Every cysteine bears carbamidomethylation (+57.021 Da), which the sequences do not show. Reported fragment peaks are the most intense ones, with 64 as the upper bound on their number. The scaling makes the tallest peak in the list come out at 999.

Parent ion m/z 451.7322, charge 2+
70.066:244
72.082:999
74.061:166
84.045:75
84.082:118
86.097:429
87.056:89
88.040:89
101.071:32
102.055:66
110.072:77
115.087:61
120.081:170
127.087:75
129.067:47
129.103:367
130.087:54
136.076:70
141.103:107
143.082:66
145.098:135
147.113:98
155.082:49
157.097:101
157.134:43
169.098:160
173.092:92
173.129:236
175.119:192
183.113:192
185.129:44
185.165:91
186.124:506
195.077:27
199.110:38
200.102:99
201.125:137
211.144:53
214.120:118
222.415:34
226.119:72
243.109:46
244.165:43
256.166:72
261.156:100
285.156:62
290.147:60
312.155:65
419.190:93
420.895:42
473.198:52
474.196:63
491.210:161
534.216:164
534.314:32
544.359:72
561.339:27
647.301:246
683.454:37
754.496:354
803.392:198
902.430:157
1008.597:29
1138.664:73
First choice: VGVLDES(+27.99)R
Match confidence: 90%
Alternatives: nothing close
Error: -0.7 ppm
Share of listed intensity explained: 39%
Backbone bonds with an ion: 7 of 7
Source protein: 40S ribosomal protein S9 (SMACR_05394, A0A8S8ZKU2)
Location: 81-88
Organism: Sordaria macrospora
Observed mass: 901.450 Da
Peak assignments:
72.082	V immonium
84.045	E-H2O immonium
86.097	L/I immonium
88.040	D immonium
102.055	E immonium
129.103	a2
157.097	b2
175.119	y1
256.166	b3
290.147	y2
419.190	y3
534.216	y4
647.301	y5
803.392	y7

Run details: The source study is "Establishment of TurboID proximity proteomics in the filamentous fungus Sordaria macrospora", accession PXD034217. This one is from Sordaria macrospora. The study establishes TurboID-based proximity labeling (BioID) in the filamentous fungus Sordaria macrospora, using the STRIPAK complex interactor SCI1 as bait. Four biological replicates of a deletion strain complemented with SCI1-TurboID and four of a control strain expressing free TurboID were biotin-boosted, and biotinylated proteins were affinity-enriched and quantified label-free. The digest was prepared with trypsin. These spectra were measured on Q Exactive HF. Charge deconvolution was applied to those fragments whose charge was readable.